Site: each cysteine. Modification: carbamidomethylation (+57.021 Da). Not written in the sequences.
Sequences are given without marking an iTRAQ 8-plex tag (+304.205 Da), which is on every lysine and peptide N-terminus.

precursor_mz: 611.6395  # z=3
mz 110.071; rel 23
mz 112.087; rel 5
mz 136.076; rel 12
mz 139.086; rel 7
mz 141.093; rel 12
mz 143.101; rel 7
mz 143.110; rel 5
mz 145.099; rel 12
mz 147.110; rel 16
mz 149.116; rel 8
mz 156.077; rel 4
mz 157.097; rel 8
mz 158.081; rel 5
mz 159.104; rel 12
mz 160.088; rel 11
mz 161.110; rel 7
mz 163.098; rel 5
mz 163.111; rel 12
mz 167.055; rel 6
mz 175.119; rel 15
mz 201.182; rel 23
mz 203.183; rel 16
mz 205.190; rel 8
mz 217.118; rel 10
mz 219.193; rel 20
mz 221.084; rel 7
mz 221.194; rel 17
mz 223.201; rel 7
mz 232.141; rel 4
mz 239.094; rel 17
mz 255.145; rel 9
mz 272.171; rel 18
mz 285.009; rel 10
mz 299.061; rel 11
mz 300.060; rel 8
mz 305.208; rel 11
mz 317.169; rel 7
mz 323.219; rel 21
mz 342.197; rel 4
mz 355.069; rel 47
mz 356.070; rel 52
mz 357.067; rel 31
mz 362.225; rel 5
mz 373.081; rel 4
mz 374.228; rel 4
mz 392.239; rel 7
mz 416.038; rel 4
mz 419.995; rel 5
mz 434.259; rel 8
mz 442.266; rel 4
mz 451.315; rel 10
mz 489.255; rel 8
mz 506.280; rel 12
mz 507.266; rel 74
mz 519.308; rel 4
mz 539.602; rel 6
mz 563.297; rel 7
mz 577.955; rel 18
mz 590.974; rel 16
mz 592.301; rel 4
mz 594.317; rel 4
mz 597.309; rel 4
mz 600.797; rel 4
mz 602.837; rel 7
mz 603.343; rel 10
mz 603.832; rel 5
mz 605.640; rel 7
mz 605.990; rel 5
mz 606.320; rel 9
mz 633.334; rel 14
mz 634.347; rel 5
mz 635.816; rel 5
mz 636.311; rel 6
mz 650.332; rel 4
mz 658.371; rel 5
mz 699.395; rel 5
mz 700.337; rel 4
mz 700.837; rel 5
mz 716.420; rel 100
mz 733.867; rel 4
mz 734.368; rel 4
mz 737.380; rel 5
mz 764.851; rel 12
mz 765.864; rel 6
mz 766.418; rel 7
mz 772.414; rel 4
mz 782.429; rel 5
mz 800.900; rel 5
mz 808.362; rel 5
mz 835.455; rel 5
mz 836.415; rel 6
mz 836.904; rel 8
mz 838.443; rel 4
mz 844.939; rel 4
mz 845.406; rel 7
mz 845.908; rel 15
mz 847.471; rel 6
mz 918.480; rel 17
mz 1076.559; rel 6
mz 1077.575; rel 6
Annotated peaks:
- 217.118: y(2)
- 633.334: y(5)
- 317.169: y(5)++
- 592.301: y(10)++
- 635.816: y(11)++
- 700.337: y(12)++
- 434.259: b(1)
- 563.297: b(2)
- 650.332: b(3)
- 600.797: b(8)++
- 772.414: y(6)-NH3
- 605.640: precursor-H2O+++
- 112.087: R-NH3 immonium
- 136.076: Y immonium
- 636.311: y(11)++ M+1
- 700.837: y(12)++ M+1
Best candidate: EESSSGYRPYRPT [doubtful]
Neutral mass: 1831.897 Da

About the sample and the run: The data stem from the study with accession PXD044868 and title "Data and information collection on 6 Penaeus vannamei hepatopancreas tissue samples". Derived from Penaeus vannamei. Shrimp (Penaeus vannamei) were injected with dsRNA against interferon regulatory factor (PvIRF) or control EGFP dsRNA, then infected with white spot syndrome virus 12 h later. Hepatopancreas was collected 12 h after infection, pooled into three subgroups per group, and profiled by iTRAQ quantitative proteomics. Recorded for this sample: material: hepatopancreas; treatment: white spot syndrome virus infection; time: 12 h post infection. Digestion of the proteins employed trypsin. The spectra were recorded on Q Exactive HF.